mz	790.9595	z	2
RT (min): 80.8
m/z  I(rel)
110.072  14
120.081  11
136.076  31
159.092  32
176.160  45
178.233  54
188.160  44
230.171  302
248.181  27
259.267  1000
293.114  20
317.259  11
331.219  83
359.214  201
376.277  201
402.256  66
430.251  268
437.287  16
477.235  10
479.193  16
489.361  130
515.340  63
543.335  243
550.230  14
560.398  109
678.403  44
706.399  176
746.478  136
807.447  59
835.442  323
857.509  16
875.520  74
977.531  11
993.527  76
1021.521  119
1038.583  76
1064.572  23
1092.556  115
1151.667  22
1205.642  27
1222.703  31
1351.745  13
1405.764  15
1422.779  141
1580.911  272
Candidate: [TMT6plex]-EALYEWALK[TMT6plex] [confident, 99%]
PTMs: a TMT 6/10/11-plex tag on the N-terminus and a TMT 6/10/11-plex tag on K9
Elemental formula: C70[13C]8H119N13[15N]2O19
Precursor error: +1.8 ppm
Bonds covered: 8 of 8
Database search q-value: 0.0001
From protein: Uncharacterized oxidoreductase DltE (dltE, P39577)
Protein positions: 66-74
Precursor neutral mass: 1579.904 Da
Order not fixed by the main ion series: none
What each peak is: 835.44 [b5], 230.17 [intact tag], 1580.91 [prec], 430.25 [b2], 543.34 [b3], 359.21 [b1], 376.28 [y1], 706.40 [b4], 746.48 [y4], 489.36 [y2], 1021.52 [b6], 1092.56 [b7], 560.40 [y3], 331.22 [a1], 993.53 [a6], 1038.58 [y6], 875.52 [y5], 402.26 [a2], 515.34 [a3], 807.45 [a5], 678.40 [a4], 159.09 [immonium W], 136.08 [immonium Y], 1222.70 [y8], 1205.64 [b8], 1151.67 [y7], 293.11 [internal YE], 857.51 [y5-H2O], 479.19 [internal YEW], 550.23 [internal YEWA], 477.24 [internal ALYE]

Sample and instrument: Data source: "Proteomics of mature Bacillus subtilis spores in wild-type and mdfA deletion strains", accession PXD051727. The sample originates from Bacillus subtilis PY79. Sample conditions: strain: PY79; material: mature spores; extract: high pH reversed-phase peptide fraction; fraction: 5. The digestion used trypsin. The instrument used was Orbitrap Fusion.